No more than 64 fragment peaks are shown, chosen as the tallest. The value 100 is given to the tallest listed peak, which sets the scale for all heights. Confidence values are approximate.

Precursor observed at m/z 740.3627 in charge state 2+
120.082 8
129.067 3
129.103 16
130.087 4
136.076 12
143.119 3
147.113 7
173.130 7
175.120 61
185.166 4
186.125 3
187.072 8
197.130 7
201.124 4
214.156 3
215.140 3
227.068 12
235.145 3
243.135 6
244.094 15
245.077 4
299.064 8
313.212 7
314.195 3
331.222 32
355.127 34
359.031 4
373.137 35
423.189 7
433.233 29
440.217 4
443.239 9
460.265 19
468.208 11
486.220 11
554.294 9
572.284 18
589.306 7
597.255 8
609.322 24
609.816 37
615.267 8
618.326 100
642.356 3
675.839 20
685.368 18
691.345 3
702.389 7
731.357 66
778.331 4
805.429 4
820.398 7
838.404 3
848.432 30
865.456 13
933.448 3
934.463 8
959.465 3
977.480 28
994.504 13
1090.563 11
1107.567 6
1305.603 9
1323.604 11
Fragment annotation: {"175.12": "y1 +R", "331.22": "y2 +R", "460.27": "y3 +E", "589.31": "y4 +E", "702.39": "y5 +L", "865.46": "y6 +Y", "433.23": "y6++", "994.50": "y7 +E", "554.29": "y8++ +L", "618.33": "y9++ +Q", "675.84": "y10++ +D", "245.08": "b2 +ED", "373.14": "b3 +Q", "486.22": "b4 +L", "615.27": "b5 +E", "778.33": "b6 +Y", "1305.60": "b10", "313.21": "y2-H2O", "314.20": "y2-NH3", "443.24": "y3-NH3", "572.28": "y4-NH3", "685.37": "y5-NH3", "848.43": "y6-NH3", "977.48": "y7-NH3", "1090.56": "y8-NH3", "609.32": "y9-H2O++", "609.82": "y9-NH3++", "227.07": "b2-H2O", "355.13": "b3-H2O", "468.21": "b4-H2O", "597.26": "b5-H2O", "731.36": "precursor-H2O++", "215.14": "int. LE-CO", "243.14": "int. LE", "244.09": "int. DQ", "136.08": "immonium Y"}
Leading candidate: EDQLEYLEERR (0.99)
Modifications: none
Molecular formula: C62H98N18O24
Precursor error: +7.2 ppm
Matched intensity: 83%
Precursor neutral mass: 1478.711 Da
Residues whose order the peaks leave open: none

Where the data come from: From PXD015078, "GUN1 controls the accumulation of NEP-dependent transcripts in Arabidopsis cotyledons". The sample was obtained from Arabidopsis thaliana. Sample conditions: strain: Col-0; genotype: wild type; material: seedlings (cotyledons); treatment: lincomycin; time: 6 days after sowing; extract: soluble protein fraction. Digestion was done with trypsin. The spectra were recorded on Q Exactive.